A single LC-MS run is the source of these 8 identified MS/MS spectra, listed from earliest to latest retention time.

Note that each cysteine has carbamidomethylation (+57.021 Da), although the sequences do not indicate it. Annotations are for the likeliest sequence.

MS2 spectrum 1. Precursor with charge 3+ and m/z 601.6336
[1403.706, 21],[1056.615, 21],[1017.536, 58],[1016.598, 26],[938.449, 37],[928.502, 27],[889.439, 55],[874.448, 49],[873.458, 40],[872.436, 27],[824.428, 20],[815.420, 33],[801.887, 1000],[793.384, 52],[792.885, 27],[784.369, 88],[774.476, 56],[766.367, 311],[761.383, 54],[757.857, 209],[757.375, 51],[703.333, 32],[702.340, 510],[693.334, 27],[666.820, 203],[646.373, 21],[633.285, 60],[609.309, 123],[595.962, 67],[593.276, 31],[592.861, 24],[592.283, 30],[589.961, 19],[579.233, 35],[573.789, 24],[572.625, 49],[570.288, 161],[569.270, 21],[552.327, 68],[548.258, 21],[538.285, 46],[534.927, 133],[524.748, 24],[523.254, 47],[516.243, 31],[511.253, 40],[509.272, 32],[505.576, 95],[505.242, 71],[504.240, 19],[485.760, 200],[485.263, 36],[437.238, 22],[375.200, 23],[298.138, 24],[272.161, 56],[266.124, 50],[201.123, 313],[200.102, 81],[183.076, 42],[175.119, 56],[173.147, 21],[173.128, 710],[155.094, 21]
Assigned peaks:
175.119 → y1+
375.200 → y3+
504.240 → y4+
633.285 → y5+
761.383 → y6+
889.439 → y7+
1017.536 → y8+
509.272 → y8++
573.789 → y9++
609.309 → y10++
666.820 → y11++
702.340 → y12++
766.367 → y13++
511.253 → y13+++
801.887 → y14++
534.927 → y14+++
572.625 → y15+++
201.123 → b2+
272.161 → b3+
693.334 → y12-H2O++
757.375 → y13-H2O++
757.857 → y13-NH3++
792.885 → y14-H2O++
793.384 → y14-NH3++
173.128 → a2+
595.962 → prec-NH3+++
200.102 → AQ internal
Rank 1: SLAQADAEKQKEEAER
Match confidence: near certain, 99%
Further peaks fit a co-eluting peptide: VSELKEELKK (2+, m/z 601.85): y5+ 646.373, y6+ 774.476, b7+ 815.420, b8+ 928.502, y8+ 1016.598

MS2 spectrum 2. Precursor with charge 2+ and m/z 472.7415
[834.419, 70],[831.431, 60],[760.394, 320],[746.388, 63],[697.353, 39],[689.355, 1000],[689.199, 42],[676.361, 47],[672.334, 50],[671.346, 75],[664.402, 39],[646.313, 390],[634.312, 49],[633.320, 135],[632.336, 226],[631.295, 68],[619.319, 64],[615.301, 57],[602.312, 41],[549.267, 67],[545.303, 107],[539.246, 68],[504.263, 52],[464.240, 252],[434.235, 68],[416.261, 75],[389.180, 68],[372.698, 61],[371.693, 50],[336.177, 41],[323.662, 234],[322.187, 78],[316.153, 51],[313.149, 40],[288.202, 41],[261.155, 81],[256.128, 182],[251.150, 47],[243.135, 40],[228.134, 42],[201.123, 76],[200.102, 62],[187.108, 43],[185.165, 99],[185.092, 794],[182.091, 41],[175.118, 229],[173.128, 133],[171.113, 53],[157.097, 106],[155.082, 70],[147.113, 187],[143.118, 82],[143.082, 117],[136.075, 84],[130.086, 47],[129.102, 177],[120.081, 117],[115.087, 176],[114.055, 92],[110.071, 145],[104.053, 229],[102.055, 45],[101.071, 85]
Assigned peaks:
175.118 → y1+
288.202 → y2+
416.261 → y3+
545.303 → y4+
632.336 → y5+
689.355 → y6+
760.394 → y7+
831.431 → y8+
114.055 → b1+
185.092 → b2+
256.128 → b3+
313.149 → b4+
671.346 → y6-H2O+
672.334 → y6-NH3+
336.177 → y6-H2O++
371.693 → y7-H2O++
157.097 → a2+
228.134 → a3+
115.087 → AA-CO internal
143.082 → AA internal
200.102 → AAG internal
101.071 → immonium Q
102.055 → immonium E
Rank 1: [Acetyl]-AAAGSEQLR
Match confidence: near certain, 99%

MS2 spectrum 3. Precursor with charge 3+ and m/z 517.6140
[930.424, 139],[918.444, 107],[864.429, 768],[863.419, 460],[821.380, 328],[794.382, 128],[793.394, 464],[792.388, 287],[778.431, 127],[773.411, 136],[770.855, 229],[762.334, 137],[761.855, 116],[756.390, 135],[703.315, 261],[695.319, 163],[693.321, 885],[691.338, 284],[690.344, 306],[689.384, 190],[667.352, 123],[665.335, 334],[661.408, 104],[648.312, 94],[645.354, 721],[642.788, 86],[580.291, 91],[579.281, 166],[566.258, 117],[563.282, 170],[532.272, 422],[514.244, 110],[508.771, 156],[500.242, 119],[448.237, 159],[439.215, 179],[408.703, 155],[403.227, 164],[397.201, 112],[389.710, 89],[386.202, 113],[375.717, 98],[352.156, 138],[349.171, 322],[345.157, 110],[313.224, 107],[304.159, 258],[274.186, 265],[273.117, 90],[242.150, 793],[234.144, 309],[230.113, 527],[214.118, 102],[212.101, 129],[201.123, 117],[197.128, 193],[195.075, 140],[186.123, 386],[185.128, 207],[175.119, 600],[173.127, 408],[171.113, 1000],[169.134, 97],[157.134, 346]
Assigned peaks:
175.119 → y1+
274.186 → y2+
403.227 → y3+
532.272 → y4+
645.354 → y5+
773.411 → y6+
201.123 → b2+
665.335 → b6+
389.710 → b7++
386.202 → y3-NH3+
756.390 → y6-NH3+
667.352 → y11-NH3++
648.312 → b6-NH3+
173.127 → a2+
Rank 1: SLQHAQLQLEEVR
Match confidence: near certain, 99%
Further peaks fit a co-eluting peptide: GLAVNMVDSK (2+, m/z 517.27): b2+ 171.113, y2+ 234.144, b3+ 242.150, y3+ 349.171, y4+ 448.237, y5+ 579.281, y6+ 693.321, y7+ 792.388

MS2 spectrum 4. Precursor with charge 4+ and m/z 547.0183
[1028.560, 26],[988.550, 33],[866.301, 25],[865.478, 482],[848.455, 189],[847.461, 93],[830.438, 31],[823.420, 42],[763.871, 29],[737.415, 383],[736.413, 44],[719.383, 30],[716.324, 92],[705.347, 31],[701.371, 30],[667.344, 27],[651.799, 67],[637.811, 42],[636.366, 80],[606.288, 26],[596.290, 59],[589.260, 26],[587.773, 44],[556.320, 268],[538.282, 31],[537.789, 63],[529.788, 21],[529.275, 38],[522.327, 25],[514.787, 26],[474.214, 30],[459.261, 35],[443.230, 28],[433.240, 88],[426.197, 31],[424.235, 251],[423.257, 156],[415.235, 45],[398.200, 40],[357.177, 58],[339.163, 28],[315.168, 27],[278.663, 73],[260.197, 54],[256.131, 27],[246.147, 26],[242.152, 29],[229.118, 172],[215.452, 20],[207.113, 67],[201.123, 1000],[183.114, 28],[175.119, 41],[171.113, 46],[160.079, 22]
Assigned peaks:
175.119 → y1+
459.261 → y4+
556.320 → y5+
278.663 → y5++
701.371 → y13++
474.214 → b7++
587.773 → b10++
651.799 → b11++
716.324 → b12++
736.413 → y7-H2O+
207.113 → a2+
Rank 1: SFFHQHYLGGQEPTPGNIR
Match confidence: very likely, 90%
Further peaks fit a co-eluting peptide: DIQTNVYIK (2+, m/z 547.30): b2+ 229.118, y2+ 260.197, b3+ 357.177, y3+ 423.257, y4+ 522.327, y5+ 636.366, y6+ 737.415, y7+ 865.478

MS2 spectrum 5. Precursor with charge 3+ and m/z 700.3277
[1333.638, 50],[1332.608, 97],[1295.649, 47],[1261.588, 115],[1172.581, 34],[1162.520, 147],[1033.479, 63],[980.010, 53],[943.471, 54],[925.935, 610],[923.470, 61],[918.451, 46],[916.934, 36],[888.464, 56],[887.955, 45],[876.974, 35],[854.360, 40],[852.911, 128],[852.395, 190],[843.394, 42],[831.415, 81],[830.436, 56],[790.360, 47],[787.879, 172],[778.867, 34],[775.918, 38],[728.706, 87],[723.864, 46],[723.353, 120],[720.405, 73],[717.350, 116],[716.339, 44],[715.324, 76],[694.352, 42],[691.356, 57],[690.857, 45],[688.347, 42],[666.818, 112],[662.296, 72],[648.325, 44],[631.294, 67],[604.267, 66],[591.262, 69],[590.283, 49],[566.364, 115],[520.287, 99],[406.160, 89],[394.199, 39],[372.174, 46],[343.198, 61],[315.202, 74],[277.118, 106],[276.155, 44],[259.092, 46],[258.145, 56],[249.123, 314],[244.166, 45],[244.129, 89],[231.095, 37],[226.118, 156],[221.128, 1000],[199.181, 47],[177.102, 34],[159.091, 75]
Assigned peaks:
276.155 → y2+
591.262 → y5+
662.296 → y6+
790.360 → y7+
918.451 → y8+
1033.479 → y9+
1162.520 → y10+
1261.588 → y11+
631.294 → y11++
1332.608 → y12+
666.818 → y12++
723.353 → y13++
787.879 → y14++
852.395 → y15++
925.935 → y16++
249.123 → b2+
258.145 → y2-H2O+
778.867 → y14-H2O++
843.394 → y15-H2O++
916.934 → y16-H2O++
221.128 → a2+
231.095 → EE-CO internal
244.129 → DK internal
259.092 → EE internal
277.118 → FE internal
372.174 → EEL internal
406.160 → FEE internal
Rank 1: TFFEELAVEDKQAGEEEK
Match confidence: near certain, 99%

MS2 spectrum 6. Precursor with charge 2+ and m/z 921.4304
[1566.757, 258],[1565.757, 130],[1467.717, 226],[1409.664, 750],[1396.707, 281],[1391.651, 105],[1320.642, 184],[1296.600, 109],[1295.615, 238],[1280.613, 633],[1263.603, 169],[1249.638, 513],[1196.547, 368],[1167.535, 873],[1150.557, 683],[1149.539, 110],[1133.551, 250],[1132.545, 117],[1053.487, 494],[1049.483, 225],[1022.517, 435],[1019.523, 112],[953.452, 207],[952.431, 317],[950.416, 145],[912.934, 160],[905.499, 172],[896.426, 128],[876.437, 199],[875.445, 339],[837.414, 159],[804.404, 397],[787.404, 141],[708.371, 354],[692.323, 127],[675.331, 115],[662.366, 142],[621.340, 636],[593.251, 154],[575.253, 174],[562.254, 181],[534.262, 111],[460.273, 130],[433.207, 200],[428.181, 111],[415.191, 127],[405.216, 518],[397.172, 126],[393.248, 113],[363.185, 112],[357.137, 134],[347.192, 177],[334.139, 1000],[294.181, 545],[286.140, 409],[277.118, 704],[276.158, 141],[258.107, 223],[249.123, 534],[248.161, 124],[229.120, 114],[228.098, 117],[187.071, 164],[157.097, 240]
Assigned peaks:
294.181 → y2+
393.248 → y3+
621.340 → y5+
708.371 → y6+
837.414 → y7+
952.431 → y8+
1053.487 → y9+
1167.535 → y10+
1280.613 → y11+
1409.664 → y12+
1565.757 → y14+
277.118 → b2+
334.139 → b3+
433.207 → b4+
562.254 → b5+
675.331 → b6+
1149.539 → y10-H2O+
1263.603 → y11-NH3+
1391.651 → y12-H2O+
415.191 → b4-H2O+
249.123 → a2+
405.216 → a4+
912.934 → prec-NH3++
157.097 → GV internal
187.071 → EG internal
286.140 → EGV internal
Rank 1: FEGVELNTDESPMVFK
Match confidence: near certain, 99%
Further peaks fit a co-eluting peptide: STGEAFVQFASQEIAEK (2+, m/z 921.45): y3+ 347.192, y4+ 460.273, b6+ 593.251, b7+ 692.323, y7+ 804.404, y8+ 875.445, y9+ 1022.517, y11+ 1249.638, y12+ 1396.707

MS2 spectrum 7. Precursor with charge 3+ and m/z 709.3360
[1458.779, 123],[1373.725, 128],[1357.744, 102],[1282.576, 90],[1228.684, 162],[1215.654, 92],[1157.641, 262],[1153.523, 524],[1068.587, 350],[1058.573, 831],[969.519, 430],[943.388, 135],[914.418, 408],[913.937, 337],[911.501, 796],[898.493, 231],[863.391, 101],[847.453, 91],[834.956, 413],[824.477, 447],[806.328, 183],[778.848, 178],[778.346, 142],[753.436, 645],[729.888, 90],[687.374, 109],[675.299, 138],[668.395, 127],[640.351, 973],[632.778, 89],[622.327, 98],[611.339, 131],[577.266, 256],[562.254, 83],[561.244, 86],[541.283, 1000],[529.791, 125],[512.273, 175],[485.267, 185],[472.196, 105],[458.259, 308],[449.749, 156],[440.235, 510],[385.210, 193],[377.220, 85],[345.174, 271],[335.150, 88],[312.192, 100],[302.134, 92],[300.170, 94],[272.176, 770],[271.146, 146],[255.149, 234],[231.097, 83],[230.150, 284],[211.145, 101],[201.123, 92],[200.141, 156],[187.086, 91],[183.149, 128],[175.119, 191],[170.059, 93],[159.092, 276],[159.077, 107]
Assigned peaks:
175.119 → y1+
335.150 → y2+
561.244 → y4+
675.299 → y5+
806.328 → y6+
943.388 → y7+
472.196 → y7++
1153.523 → y9+
577.266 → y9++
1282.576 → y10+
778.346 → y12++
863.391 → y14++
300.170 → b2+
632.778 → y10-H2O++
440.235 → b4-H2O+
640.351 → b6-H2O+
272.176 → a2+
159.092 → immonium W
778.848 → y12++ iso1
Rank 1: WITGLSWEPLHMNPECR
Match confidence: near certain, 99%
Further peaks fit a co-eluting peptide: TKDLPITEAVFSALVTGHAR (3+, m/z 709.39): b2+ 230.150, b3+ 345.174, b4+ 458.259, y5+ 541.283, b6+ 668.395, y7+ 753.436, y8+ 824.477, b8+ 898.493, y9+ 911.501, b9+ 969.519, y10+ 1058.573, y11+ 1157.641, y12+ 1228.684, b13+ 1373.725, y14+ 1458.779

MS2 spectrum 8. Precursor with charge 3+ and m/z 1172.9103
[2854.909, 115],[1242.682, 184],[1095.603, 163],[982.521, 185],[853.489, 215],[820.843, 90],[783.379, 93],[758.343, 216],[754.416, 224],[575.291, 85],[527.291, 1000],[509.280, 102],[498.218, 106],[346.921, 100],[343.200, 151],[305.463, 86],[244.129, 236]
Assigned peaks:
527.291 → y5+
754.416 → y7+
853.489 → y8+
982.521 → y9+
1095.603 → y10+
1242.682 → y11+
244.129 → b3+
343.200 → b4+
758.343 → b8+
509.280 → y5-H2O+
Rank 1: SGVVPCGTPWGQWYQTLEEVFIEVQVPPGTR
Match confidence: very likely, 90%

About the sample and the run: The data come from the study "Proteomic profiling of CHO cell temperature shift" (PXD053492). The sample comes from Cricetulus griseus. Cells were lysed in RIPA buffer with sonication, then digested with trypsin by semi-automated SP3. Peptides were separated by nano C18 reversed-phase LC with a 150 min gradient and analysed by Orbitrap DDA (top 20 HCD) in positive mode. Experimental condition: strain: CHO-K1 (monoclonal antibody producing); material: cells; medium: SFM-II; treatment: 37 °C (no shift). Digestion was done with trypsin. These are HCD spectra acquired on Orbitrap Eclipse.